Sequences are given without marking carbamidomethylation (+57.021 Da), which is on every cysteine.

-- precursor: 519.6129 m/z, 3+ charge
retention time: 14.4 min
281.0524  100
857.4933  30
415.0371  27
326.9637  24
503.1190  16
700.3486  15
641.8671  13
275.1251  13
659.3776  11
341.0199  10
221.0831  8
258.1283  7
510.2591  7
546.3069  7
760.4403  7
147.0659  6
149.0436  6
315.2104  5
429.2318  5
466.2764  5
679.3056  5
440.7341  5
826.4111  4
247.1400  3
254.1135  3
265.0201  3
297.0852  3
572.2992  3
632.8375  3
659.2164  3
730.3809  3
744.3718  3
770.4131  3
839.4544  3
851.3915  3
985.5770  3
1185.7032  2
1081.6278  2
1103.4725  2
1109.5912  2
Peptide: HHPSIQPTLEGGKR
Chance of being right: 0.99
Elemental formula: C67H109N23O20; Calculated mass: 1555.8219 Da; Mass error: -3.2 ppm; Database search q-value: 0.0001; Measured neutral mass: 1555.817 Da; Order taken from the database: S4-I5, E10-R14
Interpreted peaks: [(857.4933, "y8"), (700.3486, "b6"), (641.8671, "y12++"), (275.1251, "b2"), (659.3776, "y6"), (546.3069, "y5"), (760.4403, "y7"), (429.2318, "y8++"), (440.7341, "b8-H2O++"), (247.1400, "a2"), (572.2992, "b5"), (632.8375, "y12-H2O++"), (839.4544, "y8-H2O"), (985.5770, "y9"), (1185.7032, "y11"), (1081.6278, "y10-NH3")]

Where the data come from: Protein cleavage by trypsin.